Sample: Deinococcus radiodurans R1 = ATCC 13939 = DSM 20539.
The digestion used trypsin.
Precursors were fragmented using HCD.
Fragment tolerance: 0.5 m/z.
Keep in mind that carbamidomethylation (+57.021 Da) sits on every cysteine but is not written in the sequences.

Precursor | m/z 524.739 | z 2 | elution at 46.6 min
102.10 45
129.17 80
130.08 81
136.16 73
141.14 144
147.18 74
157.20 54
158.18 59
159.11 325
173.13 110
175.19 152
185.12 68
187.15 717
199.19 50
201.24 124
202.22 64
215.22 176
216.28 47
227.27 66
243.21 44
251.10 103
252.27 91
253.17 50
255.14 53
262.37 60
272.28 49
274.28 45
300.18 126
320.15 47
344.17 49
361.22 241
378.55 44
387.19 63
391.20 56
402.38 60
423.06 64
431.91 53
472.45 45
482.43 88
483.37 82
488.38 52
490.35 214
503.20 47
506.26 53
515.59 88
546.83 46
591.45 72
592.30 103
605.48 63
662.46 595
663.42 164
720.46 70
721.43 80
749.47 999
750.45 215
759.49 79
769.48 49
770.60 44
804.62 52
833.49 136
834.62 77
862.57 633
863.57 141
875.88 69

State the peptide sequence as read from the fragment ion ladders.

The neutral mass of the precursor (m/z 524.739, 2+) is 1047.463 Da.

The y-ion series, read from the C-terminus, with a start of 19.018 (water plus a proton):
y1 175.19: +156.17 = R
y2 361.22: +186.03 = W
y3 490.35: +129.13 = E
y4 605.48: +115.13 = D
y5 662.46: +56.98 = G
y6 749.47: +87.01 = S
y7 862.57: +113.10 = L/I
From the end of the y ladder to the whole peptide (MH+): 185.90 = a gap that fits W, or A + D, or E + G, or S + V (order open)

b ions read from the N-terminal end; the starting point is a proton (1.007):
b? 187.15: +186.14 = a gap that fits W, or A + D, or E + G, or S + V (order open)
b? 300.18: +113.03 = L/I
b? 387.19: +87.01 = S

These steps get as far as [186.14]LSGDEWR, leaving the gaps open. L stands for leucine or isoleucine, which have the same mass.

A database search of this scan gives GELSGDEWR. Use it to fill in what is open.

186.14: GE, 186.064 by calculation
Calculated mass 1047.462 Da; observed 1047.463 Da.

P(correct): 0.99
Interpreted peaks: [(157.20, "y1-H2O"), (158.18, "y1-NH3"), (175.19, "y1"), (187.15, "b2"), (272.28, "a3"), (300.18, "b3"), (344.17, "y2-NH3"), (361.22, "y2"), (387.19, "b4"), (490.35, "y3"), (515.59, "prec-H2O²⁺"), (605.48, "y4"), (662.46, "y5"), (663.42, "y5 isotope"), (749.47, "y6"), (750.45, "y6 isotope"), (862.57, "y7"), (863.57, "y7 isotope")]